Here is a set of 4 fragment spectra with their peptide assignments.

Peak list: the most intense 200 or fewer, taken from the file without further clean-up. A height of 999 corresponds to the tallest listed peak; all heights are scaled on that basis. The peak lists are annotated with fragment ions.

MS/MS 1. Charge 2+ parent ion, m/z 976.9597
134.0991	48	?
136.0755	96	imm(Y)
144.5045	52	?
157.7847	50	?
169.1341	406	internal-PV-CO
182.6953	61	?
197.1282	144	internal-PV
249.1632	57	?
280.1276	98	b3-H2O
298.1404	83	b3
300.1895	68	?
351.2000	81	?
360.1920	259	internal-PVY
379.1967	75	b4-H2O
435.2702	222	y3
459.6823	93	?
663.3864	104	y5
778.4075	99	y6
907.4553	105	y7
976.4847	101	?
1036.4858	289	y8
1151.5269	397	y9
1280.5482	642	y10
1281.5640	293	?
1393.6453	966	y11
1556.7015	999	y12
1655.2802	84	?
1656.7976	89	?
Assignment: EAPVYIEDEEDLDLFR
Match confidence: firm, 99%

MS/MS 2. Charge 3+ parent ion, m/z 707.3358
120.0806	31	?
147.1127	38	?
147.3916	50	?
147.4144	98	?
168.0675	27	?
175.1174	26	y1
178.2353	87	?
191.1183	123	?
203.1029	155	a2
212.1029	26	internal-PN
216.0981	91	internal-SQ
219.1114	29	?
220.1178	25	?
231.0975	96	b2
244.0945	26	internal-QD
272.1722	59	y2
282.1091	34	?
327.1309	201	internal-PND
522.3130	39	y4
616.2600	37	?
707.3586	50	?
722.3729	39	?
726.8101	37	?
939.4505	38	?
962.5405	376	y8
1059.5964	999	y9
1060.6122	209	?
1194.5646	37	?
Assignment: TESQDSSPNDPPTEIHLPR
Match confidence: good, 90%

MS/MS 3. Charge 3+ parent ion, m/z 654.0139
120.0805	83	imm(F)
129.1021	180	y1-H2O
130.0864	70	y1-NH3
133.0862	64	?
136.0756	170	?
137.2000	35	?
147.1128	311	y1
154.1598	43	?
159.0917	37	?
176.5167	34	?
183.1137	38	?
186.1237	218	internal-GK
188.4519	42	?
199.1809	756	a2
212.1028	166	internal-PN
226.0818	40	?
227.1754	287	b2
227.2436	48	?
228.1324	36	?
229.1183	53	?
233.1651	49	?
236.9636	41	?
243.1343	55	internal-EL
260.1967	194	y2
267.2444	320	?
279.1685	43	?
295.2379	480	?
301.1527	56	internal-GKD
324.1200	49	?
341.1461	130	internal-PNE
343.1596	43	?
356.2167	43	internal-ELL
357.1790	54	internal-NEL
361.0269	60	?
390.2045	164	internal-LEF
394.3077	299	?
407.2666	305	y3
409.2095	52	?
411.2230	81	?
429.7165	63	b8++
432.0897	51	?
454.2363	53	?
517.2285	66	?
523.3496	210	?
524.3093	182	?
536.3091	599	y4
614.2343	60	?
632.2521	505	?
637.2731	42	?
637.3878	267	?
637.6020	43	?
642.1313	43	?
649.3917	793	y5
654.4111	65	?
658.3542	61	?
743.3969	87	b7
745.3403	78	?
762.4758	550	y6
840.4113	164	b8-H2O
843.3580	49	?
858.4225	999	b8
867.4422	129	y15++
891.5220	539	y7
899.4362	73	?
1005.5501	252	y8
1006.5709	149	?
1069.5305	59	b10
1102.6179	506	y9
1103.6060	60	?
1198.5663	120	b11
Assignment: LLGKDTDDPNELLEFLK
Match confidence: firm, 99%

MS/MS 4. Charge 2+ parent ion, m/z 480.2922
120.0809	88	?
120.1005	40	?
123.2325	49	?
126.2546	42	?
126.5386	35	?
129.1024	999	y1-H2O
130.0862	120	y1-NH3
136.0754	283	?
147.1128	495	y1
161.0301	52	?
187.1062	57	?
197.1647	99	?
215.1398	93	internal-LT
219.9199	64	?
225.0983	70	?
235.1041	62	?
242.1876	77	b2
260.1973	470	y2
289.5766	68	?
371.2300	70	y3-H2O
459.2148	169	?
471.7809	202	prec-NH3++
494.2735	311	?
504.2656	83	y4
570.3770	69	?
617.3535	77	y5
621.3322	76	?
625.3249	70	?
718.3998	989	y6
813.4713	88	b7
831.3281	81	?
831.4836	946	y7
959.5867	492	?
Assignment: KLTLDELK
Match confidence: firm, 99%

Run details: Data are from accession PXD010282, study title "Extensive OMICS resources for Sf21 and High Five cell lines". The study covers Spodoptera frugiperda and Trichoplusia ni. enzyme=trypsin. These are deconvoluted peaks, so an ion of higher charge, the precursor included, can appear at its 1+ m/z.